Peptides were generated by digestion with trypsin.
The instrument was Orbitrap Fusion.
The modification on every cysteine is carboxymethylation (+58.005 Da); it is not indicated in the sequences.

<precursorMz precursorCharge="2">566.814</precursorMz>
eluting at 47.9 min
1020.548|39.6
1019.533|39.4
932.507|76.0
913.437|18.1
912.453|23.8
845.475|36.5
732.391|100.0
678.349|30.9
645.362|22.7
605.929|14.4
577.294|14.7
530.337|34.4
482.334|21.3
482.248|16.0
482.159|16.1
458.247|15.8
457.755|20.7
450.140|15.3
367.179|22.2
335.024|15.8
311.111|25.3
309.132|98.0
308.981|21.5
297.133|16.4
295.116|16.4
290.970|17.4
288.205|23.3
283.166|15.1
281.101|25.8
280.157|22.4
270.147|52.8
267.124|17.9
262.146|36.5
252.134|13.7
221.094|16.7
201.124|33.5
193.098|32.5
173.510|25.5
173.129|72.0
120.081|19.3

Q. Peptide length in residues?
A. 10 residues long.

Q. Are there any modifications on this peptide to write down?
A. Nope.

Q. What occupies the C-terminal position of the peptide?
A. R, arginine.

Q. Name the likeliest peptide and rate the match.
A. LSSLSDIELR
Reliability: high, 99%

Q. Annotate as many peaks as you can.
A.
173.129 → a2
201.124 → b2
270.147 → b3-H2O
288.205 → y2
457.755 → y8-H2O++
458.247 → y8-NH3++
530.337 → y4
645.362 → y5
732.391 → y6
845.475 → y7
932.507 → y8
1019.533 → y9

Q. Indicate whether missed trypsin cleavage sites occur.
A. No site was missed.

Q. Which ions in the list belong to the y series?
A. y2, y4, y5, y6, y7, y8 and y9.

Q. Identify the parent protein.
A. TRIM56 (MEDL_66940, A0A8S3VDC5), residues 535 to 544 (not unique: other genes encoding it, 1).

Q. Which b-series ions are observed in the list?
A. b2.